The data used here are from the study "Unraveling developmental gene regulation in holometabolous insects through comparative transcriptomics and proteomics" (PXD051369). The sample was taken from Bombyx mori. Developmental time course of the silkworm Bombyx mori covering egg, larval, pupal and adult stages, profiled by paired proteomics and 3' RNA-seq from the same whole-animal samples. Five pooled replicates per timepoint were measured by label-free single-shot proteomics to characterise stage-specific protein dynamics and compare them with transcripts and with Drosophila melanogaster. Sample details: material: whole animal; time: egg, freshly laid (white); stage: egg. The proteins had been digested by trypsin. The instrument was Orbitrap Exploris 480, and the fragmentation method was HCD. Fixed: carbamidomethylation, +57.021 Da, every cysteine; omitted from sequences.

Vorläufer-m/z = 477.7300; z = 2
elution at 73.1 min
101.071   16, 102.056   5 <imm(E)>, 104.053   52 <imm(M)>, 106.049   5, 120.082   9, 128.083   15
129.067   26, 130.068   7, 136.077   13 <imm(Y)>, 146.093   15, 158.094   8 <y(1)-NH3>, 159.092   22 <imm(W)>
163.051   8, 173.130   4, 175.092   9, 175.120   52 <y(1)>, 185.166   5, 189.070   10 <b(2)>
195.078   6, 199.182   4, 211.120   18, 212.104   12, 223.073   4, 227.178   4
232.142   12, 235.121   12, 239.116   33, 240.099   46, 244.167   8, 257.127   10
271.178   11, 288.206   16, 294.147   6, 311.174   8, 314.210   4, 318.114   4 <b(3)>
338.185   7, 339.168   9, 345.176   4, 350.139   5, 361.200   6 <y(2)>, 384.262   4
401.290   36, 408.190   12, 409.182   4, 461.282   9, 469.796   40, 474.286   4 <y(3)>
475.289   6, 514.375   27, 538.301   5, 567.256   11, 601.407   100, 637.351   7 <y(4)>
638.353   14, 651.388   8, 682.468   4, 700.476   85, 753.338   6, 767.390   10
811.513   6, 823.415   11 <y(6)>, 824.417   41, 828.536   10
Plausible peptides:
- MGEYIWR	high
Elemental formula: C44H63N11O11S | Theoretical neutral mass: 953.4429 Da | Error: +2.6 ppm | Share of listed intensity explained: 20% | Bond coverage: 6 of 6 | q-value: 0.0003 | Observed mass: 953.445 Da